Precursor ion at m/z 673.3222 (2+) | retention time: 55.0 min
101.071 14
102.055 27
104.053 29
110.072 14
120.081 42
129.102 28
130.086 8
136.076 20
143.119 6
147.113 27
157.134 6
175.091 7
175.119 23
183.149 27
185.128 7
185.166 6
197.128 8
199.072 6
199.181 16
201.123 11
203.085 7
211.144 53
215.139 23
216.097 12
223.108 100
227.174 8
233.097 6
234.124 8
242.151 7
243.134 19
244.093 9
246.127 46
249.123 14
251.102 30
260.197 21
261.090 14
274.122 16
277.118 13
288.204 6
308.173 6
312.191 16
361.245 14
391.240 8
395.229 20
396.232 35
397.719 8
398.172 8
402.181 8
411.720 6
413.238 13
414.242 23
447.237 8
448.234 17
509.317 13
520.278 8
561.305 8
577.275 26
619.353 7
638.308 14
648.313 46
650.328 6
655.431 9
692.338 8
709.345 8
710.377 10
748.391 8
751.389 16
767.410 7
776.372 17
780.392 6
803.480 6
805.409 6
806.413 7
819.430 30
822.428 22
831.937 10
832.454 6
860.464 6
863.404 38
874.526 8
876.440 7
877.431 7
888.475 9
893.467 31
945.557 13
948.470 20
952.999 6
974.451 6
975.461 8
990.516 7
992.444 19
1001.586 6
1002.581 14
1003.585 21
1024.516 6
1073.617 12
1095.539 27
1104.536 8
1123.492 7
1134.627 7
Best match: SYFEAEVEMLK (almost certain, 99%)
Modified residues: none
Calculated mass: 1344.6272 Da
Error: +2.0 ppm
Cleavages seen: 9 of 10
Source protein: NADH dehydrogenase [ubiquinone] flavoprotein 3, mitochondrial (PSYICH_LOCUS12474, A0A9P0D7W5)
Location: 109-119
Taxon: Psylliodes chrysocephalus
Specificity: one end was not made by the enzyme
Fragment ions:
102.055	imm(E)
104.053	imm(M)
120.081	imm(F)
129.102	y1-18
130.086	y1-17
136.076	imm(Y)
147.113	y1
223.108	a2
251.102	b2
260.197	y2
391.240	y3
398.172	b3
520.278	y4
619.353	y5
748.391	y6
819.430	y7
948.470	y8
1095.539	y9

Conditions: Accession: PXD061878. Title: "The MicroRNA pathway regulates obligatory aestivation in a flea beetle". The specimen is from Psylliodes chrysocephalus. The sample: material: whole body, adult females (pool of 4). Enzymatic digestion was performed using trypsin. Peptides were fragmented with HCD and the spectra were recorded on Q Exactive.